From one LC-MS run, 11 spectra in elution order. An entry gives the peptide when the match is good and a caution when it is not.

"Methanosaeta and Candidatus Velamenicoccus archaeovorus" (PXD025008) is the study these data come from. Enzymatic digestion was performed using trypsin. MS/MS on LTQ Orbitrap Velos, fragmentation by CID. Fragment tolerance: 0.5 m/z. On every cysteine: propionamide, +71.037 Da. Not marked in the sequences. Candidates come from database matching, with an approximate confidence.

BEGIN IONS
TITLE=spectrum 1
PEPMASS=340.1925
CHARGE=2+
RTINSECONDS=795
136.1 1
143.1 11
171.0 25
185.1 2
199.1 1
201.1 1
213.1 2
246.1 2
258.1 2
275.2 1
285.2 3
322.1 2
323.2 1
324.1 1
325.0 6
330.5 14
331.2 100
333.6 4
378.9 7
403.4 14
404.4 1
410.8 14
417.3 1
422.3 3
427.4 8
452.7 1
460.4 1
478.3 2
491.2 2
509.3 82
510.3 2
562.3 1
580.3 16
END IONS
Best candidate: VASFAGK
Confidence in the match: favoured, 80%
Neutral mass: 678.370 Da
Fragment assignments:
* 422.3 = y4
* 509.3 = y5
* 580.3 = y6
* 171.0 = b2
* 143.1 = a2
* 331.2 = prec-H2O++
* 510.3 = y5 isotope

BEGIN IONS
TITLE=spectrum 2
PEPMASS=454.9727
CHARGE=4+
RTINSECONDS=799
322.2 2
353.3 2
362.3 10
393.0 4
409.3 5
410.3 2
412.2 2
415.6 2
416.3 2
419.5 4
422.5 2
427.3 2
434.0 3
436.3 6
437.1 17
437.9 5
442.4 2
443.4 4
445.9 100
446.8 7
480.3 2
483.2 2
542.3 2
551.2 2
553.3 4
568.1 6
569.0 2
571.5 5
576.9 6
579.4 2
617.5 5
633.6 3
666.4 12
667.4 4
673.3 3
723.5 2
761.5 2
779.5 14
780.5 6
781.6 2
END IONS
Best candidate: unknown
Neutral mass: 1815.862 Da

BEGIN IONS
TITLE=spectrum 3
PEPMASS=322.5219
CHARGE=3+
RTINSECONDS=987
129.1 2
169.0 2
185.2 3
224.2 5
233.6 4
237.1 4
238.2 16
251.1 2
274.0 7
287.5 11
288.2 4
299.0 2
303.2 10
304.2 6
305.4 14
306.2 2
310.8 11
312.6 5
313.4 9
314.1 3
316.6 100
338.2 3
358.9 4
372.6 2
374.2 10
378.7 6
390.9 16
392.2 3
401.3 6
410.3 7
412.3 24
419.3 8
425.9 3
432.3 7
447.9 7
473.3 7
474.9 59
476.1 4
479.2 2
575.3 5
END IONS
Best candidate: QGGIHVAVGK
Confidence in the match: probable, 95%
Modifications: none; Neutral mass: 964.544 Da
Fragment assignments:
* 303.2 = y3
* 374.2 = y4
* 473.3 = y5
* 390.9 = y8++
* 419.3 = y9++
* 338.2 = b4-H2O
* 238.2 = b5-H2O++
* 316.6 = prec-H2O+++

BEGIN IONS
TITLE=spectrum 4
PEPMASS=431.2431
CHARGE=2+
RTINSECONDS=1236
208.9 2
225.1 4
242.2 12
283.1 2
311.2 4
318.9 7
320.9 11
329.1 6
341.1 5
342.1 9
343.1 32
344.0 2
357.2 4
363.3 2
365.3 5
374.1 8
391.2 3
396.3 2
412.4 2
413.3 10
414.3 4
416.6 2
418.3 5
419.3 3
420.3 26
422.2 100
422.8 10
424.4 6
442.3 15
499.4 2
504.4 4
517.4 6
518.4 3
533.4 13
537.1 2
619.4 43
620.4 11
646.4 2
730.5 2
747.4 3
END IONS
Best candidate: GGTILGTSR
Confidence in the match: probable, 90%
Modifications: none; Neutral mass: 860.472 Da
Fragment assignments:
* 363.3 = y3
* 420.3 = y4
* 533.4 = y5
* 646.4 = y6
* 747.4 = y7
* 329.1 = b4
* 442.3 = b5
* 499.4 = b6
* 730.5 = y7-NH3
* 311.2 = b4-H2O
* 424.4 = b5-H2O
* 422.2 = prec-H2O++

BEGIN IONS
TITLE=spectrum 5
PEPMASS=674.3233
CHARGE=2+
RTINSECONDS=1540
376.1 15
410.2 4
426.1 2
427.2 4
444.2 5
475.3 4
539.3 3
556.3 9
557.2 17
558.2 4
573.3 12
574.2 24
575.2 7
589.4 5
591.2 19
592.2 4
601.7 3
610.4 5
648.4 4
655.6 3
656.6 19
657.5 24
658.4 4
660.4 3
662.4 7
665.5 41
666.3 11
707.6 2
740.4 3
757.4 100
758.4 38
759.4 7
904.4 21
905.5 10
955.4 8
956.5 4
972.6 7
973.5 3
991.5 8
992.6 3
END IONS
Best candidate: unassigned
Neutral mass: 1346.632 Da

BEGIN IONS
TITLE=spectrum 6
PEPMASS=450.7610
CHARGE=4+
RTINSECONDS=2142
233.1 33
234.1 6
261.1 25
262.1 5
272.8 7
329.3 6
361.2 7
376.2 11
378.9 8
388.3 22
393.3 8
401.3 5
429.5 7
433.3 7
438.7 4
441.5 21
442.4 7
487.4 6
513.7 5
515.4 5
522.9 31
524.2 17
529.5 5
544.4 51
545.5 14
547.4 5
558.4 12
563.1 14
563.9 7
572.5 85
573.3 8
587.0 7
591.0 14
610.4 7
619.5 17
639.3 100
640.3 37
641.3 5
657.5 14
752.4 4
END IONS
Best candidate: no confident match
Neutral mass: 1799.015 Da

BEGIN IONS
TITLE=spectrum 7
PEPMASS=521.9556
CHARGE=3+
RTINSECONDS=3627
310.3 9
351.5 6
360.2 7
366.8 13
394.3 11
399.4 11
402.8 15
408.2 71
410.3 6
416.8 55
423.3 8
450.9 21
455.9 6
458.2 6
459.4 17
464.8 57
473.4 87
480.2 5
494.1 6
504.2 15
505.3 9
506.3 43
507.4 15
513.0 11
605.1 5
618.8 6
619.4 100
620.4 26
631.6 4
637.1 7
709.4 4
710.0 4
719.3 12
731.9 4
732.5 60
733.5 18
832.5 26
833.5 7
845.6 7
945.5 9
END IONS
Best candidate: GRDEFNLIIPYVK
Confidence in the match: secure, 99%
Modifications: none; Neutral mass: 1562.845 Da
Fragment assignments:
* 506.3 = y4
* 619.4 = y5
* 310.3 = y5++
* 732.5 = y6
* 366.8 = y6++
* 845.6 = y7
* 423.3 = y7++
* 480.2 = y8++
* 458.2 = b4
* 719.3 = b6
* 360.2 = b6++
* 832.5 = b7
* 416.8 = b7++
* 945.5 = b8
* 473.4 = b8++
* 709.4 = b12++
* 507.4 = y4 isotope
* 620.4 = y5 isotope
* 733.5 = y6 isotope
* 833.5 = b7 isotope

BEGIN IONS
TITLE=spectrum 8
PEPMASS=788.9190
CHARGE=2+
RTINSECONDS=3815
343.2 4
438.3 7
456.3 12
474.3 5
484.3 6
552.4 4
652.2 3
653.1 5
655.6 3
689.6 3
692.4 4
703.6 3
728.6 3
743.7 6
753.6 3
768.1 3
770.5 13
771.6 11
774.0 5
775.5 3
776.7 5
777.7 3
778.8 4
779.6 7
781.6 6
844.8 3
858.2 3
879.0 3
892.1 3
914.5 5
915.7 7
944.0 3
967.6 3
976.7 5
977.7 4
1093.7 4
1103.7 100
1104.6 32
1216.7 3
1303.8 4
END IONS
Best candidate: SSVSIPSNIAEGFLR
Confidence in the match: favoured, 75%
Neutral mass: 1575.823 Da
Fragment assignments:
* 692.4 = y6
* 1103.7 = y10
* 552.4 = y10++
* 1216.7 = y11
* 1303.8 = y12
* 343.2 = b4-H2O
* 456.3 = b5-H2O
* 1104.6 = y10 isotope

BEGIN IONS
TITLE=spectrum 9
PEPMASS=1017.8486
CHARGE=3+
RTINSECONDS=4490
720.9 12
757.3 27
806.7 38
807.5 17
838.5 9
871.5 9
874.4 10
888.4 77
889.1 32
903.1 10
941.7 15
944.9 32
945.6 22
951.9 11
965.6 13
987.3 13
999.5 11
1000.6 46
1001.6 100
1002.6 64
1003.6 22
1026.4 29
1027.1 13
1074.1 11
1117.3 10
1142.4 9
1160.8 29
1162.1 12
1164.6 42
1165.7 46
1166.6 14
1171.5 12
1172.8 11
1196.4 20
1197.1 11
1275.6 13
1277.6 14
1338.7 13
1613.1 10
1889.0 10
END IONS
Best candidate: AYILLDQSADKFFVYLYPQNESADLK
Confidence in the match: probable, 90%
Modifications: none; Neutral mass: 3050.524 Da
Fragment assignments:
* 1001.6 = y9
* 1164.6 = y10
* 1277.6 = y11
* 720.9 = y12++
* 757.3 = b13++
* 806.7 = b14++
* 888.4 = b15++
* 944.9 = b16++
* 1026.4 = b17++
* 1002.6 = y9 isotope

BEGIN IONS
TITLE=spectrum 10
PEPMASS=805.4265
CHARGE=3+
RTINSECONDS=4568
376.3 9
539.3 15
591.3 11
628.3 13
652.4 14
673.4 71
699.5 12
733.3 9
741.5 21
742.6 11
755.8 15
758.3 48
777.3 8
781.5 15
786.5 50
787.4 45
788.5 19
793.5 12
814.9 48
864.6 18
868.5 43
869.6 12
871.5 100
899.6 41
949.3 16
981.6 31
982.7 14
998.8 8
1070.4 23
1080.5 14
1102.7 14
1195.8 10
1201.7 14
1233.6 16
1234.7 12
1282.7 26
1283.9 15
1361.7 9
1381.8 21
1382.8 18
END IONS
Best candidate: TQLAESLEMVVSQVLLPSAEGGR
Confidence in the match: probable, 90%
Modifications: none; Neutral mass: 2413.258 Da
Fragment assignments:
* 673.4 = y7
* 786.5 = y8
* 899.6 = y9
* 998.8 = y10
* 1102.7 = b10
* 1201.7 = b11
* 758.3 = b14++
* 814.9 = b15++
* 871.5 = b16++
* 981.6 = y10-NH3
* 1195.8 = y12-H2O
* 982.7 = y10-NH3 isotope

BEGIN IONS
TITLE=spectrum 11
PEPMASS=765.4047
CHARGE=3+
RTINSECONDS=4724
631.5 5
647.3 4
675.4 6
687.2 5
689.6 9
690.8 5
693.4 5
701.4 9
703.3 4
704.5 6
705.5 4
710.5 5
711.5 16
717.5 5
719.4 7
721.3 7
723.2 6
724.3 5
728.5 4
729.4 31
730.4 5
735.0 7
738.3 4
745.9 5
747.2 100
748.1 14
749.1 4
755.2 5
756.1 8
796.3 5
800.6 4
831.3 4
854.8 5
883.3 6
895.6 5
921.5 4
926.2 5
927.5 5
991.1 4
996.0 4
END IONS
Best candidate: none found
Neutral mass: 2293.192 Da